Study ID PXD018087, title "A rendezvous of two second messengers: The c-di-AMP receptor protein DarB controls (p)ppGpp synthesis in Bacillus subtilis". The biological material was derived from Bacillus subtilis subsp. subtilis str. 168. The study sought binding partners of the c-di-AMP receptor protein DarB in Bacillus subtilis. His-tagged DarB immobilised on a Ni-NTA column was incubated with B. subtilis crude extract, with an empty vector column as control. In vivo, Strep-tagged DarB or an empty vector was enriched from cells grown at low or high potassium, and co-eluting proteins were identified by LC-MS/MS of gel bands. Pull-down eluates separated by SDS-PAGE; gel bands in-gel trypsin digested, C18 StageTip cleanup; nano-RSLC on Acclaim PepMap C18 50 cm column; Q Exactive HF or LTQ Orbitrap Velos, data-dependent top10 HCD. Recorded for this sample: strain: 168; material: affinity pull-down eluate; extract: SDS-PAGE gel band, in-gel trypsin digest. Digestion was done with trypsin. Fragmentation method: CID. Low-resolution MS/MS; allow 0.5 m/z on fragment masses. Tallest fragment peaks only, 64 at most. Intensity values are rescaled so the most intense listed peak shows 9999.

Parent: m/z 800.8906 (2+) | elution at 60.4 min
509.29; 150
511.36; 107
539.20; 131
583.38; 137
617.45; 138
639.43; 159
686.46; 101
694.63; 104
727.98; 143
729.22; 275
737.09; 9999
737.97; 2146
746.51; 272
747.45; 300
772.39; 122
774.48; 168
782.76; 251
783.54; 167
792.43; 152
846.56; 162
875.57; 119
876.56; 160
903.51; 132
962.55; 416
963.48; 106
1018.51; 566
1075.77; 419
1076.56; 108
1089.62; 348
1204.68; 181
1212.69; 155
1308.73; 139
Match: GAPGNELSEEDIIEK
Reliability: 0.99
Error: +2.4 ppm
Explained intensity: 65%
Observed mass: 1599.767 Da
Residues whose order the peaks leave open: G1-A2, P3-E6, S8-E9, D11-I12, I13-K15
What each peak is:
m/z 617.45: y_5
m/z 639.43: b_7
m/z 737.09: y_13^2
m/z 746.51: y_6
m/z 962.55: y_8
m/z 963.48: y_8+i
m/z 1075.77: y_9
m/z 1212.69: b_12